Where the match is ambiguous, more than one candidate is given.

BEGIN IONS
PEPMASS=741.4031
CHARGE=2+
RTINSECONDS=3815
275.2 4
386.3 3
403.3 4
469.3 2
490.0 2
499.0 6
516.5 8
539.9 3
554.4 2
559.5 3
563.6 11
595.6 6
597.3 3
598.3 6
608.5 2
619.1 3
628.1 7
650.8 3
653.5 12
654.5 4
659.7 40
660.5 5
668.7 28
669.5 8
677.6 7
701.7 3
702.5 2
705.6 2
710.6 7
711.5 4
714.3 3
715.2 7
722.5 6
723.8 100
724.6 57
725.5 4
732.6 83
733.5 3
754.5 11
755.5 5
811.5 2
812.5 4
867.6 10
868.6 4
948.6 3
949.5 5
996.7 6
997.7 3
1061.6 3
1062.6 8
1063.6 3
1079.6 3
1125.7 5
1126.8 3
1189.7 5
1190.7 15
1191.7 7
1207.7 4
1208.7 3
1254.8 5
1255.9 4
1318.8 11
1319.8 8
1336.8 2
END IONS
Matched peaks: 275.2 [y2 +KK] | 403.3 [y3 +Q] | 516.5 [y4 +L] | 653.5 [y5 +H] | 754.5 [y6 +T] | 867.6 [y7 +L] | 996.7 [y8 +E] | 499.0 [y8++] | 1125.7 [y9 +E] | 563.6 [y9++] | 1254.8 [y10 +E] | 628.1 [y10++] | 677.6 [y11++ +V] | 1079.6 [b9] | 1207.7 [b10 +Q] | 386.3 [y3-NH3] | 1336.8 [y11-NH3] | 469.3 [b4-NH3] | 597.3 [b5-H2O] | 598.3 [b5-NH3] | 811.5 [b7-H2O] | 812.5 [b7-NH3] | 948.6 [b8-H2O] | 949.5 [b8-NH3] | 1061.6 [b9-H2O] | 1062.6 [b9-NH3] | 1189.7 [b10-H2O] | 1190.7 [b10-NH3] | 1318.8 [b11-NH3] | 659.7 [b11-H2O++] | 668.7 [y11-H2O++ or b11++] | 732.6 [precursor-H2O++] | 654.5 [y5 isotope] | 755.5 [y6 isotope] | 868.6 [y7 isotope] | 997.7 [y8 isotope] | 1063.6 [b9-NH3 isotope] | 1126.8 [y9 isotope] | 1191.7 [b10-NH3 isotope] | 1208.7 [b10 isotope] | 1255.9 [y10 isotope] | 1319.8 [b11-NH3 isotope]
Peptide: QVEEELTHLQKK - 99%
PTMs: none
Elemental formula: C64H108N18O22
Theoretical neutral mass: 1480.7886 Da
Mass error: +2.1 ppm
Backbone bonds with an ion: 10 of 11
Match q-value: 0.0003
Protein match: Isoform 2 of Tropomyosin alpha-4 chain (TPM4, P67936-2)
Residues: 38-49
Observed mass: 1480.792 Da
Order taken from the database: none

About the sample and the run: The biological material was derived from Homo sapiens. Experimental condition: material: carotid atherosclerotic plaque tissue; clinical group: carotid atherosclerosis; method: SDS-PAGE in-gel tryptic digest, label-free LC-MS/MS; fraction: gel band 14. Proteins were cut into peptides with trypsin. Fragment ions were generated by CID. Fragments were measured at unit resolution, so match them within 0.5 m/z.